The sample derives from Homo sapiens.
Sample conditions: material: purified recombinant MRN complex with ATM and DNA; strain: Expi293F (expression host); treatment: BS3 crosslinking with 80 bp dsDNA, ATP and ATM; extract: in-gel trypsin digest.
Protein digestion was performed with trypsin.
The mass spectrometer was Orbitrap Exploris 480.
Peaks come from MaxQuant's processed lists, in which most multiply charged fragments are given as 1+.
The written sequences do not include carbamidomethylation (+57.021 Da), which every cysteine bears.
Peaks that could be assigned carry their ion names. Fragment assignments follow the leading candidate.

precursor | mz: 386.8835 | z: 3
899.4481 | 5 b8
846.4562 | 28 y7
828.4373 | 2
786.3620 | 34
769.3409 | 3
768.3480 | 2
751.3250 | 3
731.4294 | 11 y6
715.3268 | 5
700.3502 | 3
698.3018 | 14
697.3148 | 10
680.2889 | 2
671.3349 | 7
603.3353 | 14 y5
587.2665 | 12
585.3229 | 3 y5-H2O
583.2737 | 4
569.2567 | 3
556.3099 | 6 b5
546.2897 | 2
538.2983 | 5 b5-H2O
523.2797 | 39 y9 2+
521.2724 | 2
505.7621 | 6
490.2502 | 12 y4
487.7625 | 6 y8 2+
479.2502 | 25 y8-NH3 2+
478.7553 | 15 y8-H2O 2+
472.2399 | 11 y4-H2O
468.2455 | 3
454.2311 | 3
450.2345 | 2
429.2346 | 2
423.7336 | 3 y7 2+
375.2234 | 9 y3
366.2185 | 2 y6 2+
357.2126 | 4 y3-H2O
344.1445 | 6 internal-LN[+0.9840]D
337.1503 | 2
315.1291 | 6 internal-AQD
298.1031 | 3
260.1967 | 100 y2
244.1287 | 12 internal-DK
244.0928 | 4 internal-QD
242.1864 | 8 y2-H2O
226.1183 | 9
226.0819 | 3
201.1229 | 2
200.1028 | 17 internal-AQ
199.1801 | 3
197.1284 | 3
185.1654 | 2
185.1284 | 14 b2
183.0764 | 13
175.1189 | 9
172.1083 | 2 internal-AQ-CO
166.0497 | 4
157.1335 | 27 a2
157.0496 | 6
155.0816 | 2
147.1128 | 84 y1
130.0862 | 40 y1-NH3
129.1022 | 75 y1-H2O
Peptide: IAQDKLN[+0.9840]DIK
Chance of being right: 0.99
Modifications: deamidation on N7 | Calculated monoisotopic mass: 1157.6292 Da | Precursor error: -0.5 ppm | Intensity explained: 76% | Bond coverage: 9 of 9 | From protein: DNA repair protein RAD50 (RAD50, Q92878) | Neutral mass: 1157.629 Da